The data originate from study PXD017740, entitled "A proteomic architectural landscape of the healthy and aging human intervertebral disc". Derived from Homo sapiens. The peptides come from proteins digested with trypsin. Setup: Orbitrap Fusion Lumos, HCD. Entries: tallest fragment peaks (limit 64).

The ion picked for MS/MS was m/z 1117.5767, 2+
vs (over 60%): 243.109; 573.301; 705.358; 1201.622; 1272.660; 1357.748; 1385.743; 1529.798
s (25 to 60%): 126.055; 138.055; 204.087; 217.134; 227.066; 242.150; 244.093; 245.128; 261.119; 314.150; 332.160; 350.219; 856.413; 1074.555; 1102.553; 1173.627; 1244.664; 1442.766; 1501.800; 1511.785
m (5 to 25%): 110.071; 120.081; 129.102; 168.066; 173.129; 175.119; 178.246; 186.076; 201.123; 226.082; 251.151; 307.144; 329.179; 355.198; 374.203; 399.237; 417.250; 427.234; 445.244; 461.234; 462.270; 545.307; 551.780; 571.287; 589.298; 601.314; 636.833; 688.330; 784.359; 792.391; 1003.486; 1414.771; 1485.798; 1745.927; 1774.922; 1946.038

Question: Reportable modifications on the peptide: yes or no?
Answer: No, nothing to report.

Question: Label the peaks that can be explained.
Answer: y2+ (261.12), y3+ (374.20), y4+ (461.23), y6+ (705.36), y7+ (792.39), b5+ (573.30), b8+ (856.41), b9+ (1003.49), b10+ (1102.55), b10++ (551.78), b11+ (1201.62), b11++ (601.31), b12+ (1272.66), b12++ (636.83), b13+ (1385.74), b14+ (1442.77), b15+ (1529.80), y2-H2O+ (243.11), y2-NH3+ (244.09), y6-NH3+ (688.33), b15-H2O+ (1511.79), a5+ (545.31), a10+ (1074.56), a11+ (1173.63), a12+ (1244.66), a13+ (1357.75), a14+ (1414.77), a15+ (1501.80), int(SL-CO) (173.13), int(SL) (201.12), int(PF-CO) (217.13), int(LQ) (242.15), int(PF) (245.13), int(SPF-H2O) (314.15), int(SLQ) (329.18), int(SPF) (332.16), int(IGSP) (355.20), int(ELR) (399.24), int(FVVA) (417.25), int(PFSL) (445.24), imm(F) (120.08)

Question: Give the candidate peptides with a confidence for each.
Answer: SSELRPGEFVVAIGSPFSLQN [very strong]

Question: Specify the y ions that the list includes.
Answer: y2, y3, y4, y6 and y7.